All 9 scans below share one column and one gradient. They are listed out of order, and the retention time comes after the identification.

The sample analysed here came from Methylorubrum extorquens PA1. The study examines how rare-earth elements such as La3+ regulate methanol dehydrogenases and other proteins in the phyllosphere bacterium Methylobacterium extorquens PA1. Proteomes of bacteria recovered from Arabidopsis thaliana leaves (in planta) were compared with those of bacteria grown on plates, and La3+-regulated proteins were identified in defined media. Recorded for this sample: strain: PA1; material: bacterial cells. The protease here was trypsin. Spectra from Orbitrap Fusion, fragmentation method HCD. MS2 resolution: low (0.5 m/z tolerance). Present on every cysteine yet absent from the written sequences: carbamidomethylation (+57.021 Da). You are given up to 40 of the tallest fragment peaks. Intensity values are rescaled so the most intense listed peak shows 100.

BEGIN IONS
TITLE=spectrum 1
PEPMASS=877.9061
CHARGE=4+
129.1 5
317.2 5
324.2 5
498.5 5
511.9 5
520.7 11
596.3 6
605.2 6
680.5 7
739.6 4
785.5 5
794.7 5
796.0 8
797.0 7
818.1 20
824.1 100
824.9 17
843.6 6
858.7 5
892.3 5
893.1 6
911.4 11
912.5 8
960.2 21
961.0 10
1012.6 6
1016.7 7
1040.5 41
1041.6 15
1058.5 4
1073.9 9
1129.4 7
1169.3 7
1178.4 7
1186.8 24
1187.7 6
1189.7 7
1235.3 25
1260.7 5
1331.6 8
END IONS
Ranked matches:
1) FYRGDTGNEPPENLSDEAGKAAMNTYFSEGLK (very high)
Fragment assignments:
129.1 → y1-H2O
317.2 → y3
520.7 → b9++
680.5 → y6
739.6 → b13++
796.0 → b14++
818.1 → b23+++ or y23-H2O+++
824.1 → y23+++
843.6 → y7
911.4 → b8
912.5 → b8 isotope
960.2 → y18++
1012.6 → a9
1040.5 → b9
1041.6 → b9 isotope
1058.5 → y9
1073.9 → y20++
1186.8 → y22++
1189.7 → y10
1235.3 → y23++
1260.7 → y11
1331.6 → y12
RT (min): 68.2

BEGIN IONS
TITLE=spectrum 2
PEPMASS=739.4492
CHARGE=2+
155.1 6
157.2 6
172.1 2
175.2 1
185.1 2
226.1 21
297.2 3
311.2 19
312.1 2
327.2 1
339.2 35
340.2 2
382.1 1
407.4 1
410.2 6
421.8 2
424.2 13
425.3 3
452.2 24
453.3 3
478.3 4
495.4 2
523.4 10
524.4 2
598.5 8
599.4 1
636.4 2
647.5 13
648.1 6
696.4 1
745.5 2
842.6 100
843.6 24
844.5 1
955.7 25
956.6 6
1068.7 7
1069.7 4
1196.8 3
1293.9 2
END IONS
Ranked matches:
1) AIPGAILPFPGGIVR (very high)
Fragment assignments:
175.2 → y1
185.1 → b2
311.2 → a4
339.2 → b4
410.2 → b5
478.3 → y9++
523.4 → b6
524.4 → b6 isotope
598.5 → y6
599.4 → y6 isotope
636.4 → b7
647.5 → y13++
842.6 → y8
843.6 → y8 isotope
955.7 → y9
956.6 → y9 isotope
1068.7 → y10
1069.7 → y10 isotope
1196.8 → y12
RT (min): 88.6

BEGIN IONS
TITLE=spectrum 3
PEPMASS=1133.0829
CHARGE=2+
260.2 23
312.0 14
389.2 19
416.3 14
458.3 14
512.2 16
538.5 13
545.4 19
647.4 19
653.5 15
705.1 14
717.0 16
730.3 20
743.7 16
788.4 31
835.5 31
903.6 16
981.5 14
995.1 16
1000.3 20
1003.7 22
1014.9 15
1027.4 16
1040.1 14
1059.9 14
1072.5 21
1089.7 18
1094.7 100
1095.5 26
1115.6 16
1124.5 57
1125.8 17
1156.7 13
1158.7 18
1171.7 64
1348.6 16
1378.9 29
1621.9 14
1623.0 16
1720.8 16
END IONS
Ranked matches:
1) WTQEVNEGKVPAEQYFVLK (very high)
Fragment assignments:
260.2 → y2 or a2
416.3 → b3
545.4 → b4
730.3 → a6
1003.7 → b17++
1040.1 → y18++
1072.5 → b9
1094.7 → y9
1095.5 → y9 isotope
1124.5 → precursor-H2O++
1171.7 → b10
1378.9 → y12
1621.9 → y14
1623.0 → y14 isotope
1720.8 → y15
RT (min): 65.0

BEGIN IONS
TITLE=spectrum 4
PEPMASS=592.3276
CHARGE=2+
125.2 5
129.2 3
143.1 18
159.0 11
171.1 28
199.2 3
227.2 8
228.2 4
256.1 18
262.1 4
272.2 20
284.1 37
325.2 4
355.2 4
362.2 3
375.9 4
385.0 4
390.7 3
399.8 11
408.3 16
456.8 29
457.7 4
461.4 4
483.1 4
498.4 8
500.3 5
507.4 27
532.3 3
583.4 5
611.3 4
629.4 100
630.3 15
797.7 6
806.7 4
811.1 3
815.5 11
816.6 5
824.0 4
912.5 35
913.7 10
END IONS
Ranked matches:
1) GITPWPAVGSAK (very high)
Fragment assignments:
129.2 → y1-H2O
143.1 → a2
159.0 → immonium W
171.1 → b2
272.2 → b3
362.2 → y4
408.3 → y8++
456.8 → y9++
461.4 → y5
498.4 → y10-H2O++
507.4 → y10++
532.3 → y6
583.4 → precursor-H2O++
611.3 → y7-H2O
629.4 → y7
630.3 → y7 isotope
815.5 → y8
816.6 → y8 isotope
912.5 → y9
913.7 → y9 isotope
RT (min): 55.6

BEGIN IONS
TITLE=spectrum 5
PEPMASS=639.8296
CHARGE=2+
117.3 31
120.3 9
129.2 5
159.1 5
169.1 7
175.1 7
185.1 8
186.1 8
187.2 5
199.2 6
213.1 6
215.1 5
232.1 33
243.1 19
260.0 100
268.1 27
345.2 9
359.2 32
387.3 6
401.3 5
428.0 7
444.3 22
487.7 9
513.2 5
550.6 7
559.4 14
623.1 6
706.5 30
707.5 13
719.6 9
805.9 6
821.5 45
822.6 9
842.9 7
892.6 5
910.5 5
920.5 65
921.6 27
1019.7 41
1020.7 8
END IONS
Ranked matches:
1) VCVVDFDVGLR (very high)
Fragment assignments:
120.3 → immonium F
175.1 → y1
232.1 → a2
243.1 → b2-NH3
260.0 → b2
345.2 → y3
359.2 → b3
444.3 → y4
559.4 → y5
706.5 → y6
707.5 → y6 isotope
821.5 → y7
822.6 → y7 isotope
920.5 → y8
921.6 → y8 isotope
1019.7 → y9
1020.7 → y9 isotope
RT (min): 73.9

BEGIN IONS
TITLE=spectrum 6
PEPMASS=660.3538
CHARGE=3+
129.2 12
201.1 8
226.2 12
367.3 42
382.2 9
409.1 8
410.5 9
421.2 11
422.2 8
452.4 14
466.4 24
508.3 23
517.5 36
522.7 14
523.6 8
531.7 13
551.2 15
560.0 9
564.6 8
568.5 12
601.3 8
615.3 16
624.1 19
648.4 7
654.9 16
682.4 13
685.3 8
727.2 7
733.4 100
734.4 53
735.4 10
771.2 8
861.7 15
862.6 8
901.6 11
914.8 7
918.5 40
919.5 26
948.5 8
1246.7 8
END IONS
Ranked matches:
1) RTYKVDANIGQPQVAYR (very high)
Fragment assignments:
129.2 → a1
367.3 → y6++
382.2 → b6++
409.1 → y3
421.2 → b3
508.3 → y4
531.7 → b9++
551.2 → b10-H2O++ or b10-NH3++
560.0 → b10++
564.6 → y10-H2O++
615.3 → b11-NH3++ or b11-H2O++
624.1 → b11++
648.4 → b5
727.2 → b13-H2O++
733.4 → y6
734.4 → y6 isotope
771.2 → y14-H2O++
861.7 → y15++
918.5 → y8
919.5 → y8 isotope
948.5 → b8
1246.7 → b11
RT (min): 36.7

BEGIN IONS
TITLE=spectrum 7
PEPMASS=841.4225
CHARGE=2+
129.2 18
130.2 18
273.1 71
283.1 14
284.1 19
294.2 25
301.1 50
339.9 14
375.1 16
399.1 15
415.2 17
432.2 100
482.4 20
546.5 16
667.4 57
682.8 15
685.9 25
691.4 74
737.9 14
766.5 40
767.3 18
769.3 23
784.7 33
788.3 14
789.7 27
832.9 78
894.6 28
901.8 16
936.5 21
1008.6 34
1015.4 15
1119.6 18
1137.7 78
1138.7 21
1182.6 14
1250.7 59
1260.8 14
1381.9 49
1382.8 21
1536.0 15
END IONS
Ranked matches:
1) NWMLENKVGQTSFK (very high)
Fragment assignments:
129.2 → y1-H2O
273.1 → a2
283.1 → b2-H2O
284.1 → b2-NH3
294.2 → y2
301.1 → b2
415.2 → b3-NH3
432.2 → b3
482.4 → y4
667.4 → y6
691.4 → y12++
766.5 → y7
767.3 → y7 isotope
784.7 → y13++
788.3 → b6
832.9 → precursor-H2O++
894.6 → y8
1008.6 → y9
1015.4 → b8
1119.6 → y10-H2O
1137.7 → y10
1138.7 → y10 isotope
1182.6 → b10-H2O
1250.7 → y11
1381.9 → y12
1382.8 → y12 isotope
RT (min): 51.9

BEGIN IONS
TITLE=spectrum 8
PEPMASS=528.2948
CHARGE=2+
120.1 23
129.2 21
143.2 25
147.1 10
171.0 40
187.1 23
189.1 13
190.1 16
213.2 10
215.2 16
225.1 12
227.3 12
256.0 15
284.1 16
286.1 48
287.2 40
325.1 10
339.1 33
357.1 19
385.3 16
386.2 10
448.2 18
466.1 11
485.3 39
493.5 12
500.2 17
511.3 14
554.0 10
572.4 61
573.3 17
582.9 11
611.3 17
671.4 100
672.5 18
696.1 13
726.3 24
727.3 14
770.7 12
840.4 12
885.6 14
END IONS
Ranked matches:
1) GLDVVSVNPR (very high)
Fragment assignments:
143.2 → a2
171.0 → b2
286.1 → b3
385.3 → b4
485.3 → y4
572.4 → y5
573.3 → y5 isotope
671.4 → y6
672.5 → y6 isotope
885.6 → y8
RT (min): 45.4

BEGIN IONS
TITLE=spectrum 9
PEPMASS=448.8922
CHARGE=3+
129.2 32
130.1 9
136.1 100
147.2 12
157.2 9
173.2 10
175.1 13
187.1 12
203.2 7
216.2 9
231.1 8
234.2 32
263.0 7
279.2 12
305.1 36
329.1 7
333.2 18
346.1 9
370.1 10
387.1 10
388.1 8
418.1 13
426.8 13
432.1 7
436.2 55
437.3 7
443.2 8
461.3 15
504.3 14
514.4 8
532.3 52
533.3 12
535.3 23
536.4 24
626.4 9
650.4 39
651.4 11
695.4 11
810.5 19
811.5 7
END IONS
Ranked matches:
1) KAFGGAYDVMASK (very high)
Fragment assignments:
136.1 → immonium Y
147.2 → y1
216.2 → y2-H2O
231.1 → b5++
234.2 → y2
305.1 → y3
329.1 → b3-H2O
436.2 → y4
437.3 → y4 isotope
461.3 → b5
532.3 → b6
533.3 → b6 isotope
535.3 → y5
650.4 → y6
651.4 → y6 isotope
695.4 → b7
810.5 → b8
811.5 → b8 isotope
RT (min): 37.0